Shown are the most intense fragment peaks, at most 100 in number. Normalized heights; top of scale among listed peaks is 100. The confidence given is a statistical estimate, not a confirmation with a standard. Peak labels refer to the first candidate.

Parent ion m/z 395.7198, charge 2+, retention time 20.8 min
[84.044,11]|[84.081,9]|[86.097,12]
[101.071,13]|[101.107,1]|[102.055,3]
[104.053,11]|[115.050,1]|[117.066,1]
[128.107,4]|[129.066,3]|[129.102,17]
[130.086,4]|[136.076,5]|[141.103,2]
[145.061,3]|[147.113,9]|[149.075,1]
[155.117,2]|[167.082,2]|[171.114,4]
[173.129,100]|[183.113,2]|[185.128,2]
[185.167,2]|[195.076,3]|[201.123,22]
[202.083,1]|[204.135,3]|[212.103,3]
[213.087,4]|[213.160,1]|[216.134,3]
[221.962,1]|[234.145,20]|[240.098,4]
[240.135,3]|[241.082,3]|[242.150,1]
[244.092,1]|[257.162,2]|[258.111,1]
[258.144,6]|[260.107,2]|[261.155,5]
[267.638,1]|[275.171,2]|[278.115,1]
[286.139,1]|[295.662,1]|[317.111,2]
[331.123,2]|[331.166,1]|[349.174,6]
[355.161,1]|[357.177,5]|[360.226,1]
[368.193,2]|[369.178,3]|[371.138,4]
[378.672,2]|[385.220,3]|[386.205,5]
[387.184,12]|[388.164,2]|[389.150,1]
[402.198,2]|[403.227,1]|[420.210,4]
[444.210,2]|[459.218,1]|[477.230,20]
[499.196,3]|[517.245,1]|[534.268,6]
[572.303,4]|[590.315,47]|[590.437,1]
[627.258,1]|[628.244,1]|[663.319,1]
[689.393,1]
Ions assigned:
* 147.11 = y1
* 234.15 = y2
* 349.17 = y3
* 420.21 = y4
* 477.23 = y5
* 590.32 = y6
* 295.66 = y6++
* 201.12 = b2
* 129.10 = y1-H2O
* 130.09 = y1-NH3
* 216.13 = y2-H2O
* 402.20 = y4-H2O
* 459.22 = y5-H2O
* 572.30 = y6-H2O
* 183.11 = b2-H2O
* 173.13 = a2
* 101.07 = GA-CO internal
* 129.07 = GA internal
* 171.11 = LG internal
* 185.17 = VL-CO internal
* 213.16 = VL internal
* 242.15 = LGA internal
* 244.09 = GAD internal
* 331.12 = GADS internal
* 357.18 = LGAD internal
* 84.08 = immonium K-NH3
* 86.10 = immonium L/I
* 101.11 = immonium K
Peptide: TVLGADSK, very high, 99%
Modified residues: none
Mass error: +2.3 ppm
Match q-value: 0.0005

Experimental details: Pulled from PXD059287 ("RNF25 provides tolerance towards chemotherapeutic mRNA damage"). Source organism: Homo sapiens. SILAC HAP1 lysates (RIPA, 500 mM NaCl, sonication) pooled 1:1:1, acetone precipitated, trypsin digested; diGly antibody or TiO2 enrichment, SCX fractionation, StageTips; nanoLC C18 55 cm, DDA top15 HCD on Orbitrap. The sample: strain: HAP1; material: cells; dose: 5 µM; time: 4 hours; extract: diGly (ubiquitin remnant) peptide enrichment. Digestion: trypsin. For these measurements the instrument was Q Exactive Plus and fragmentation was done by HCD.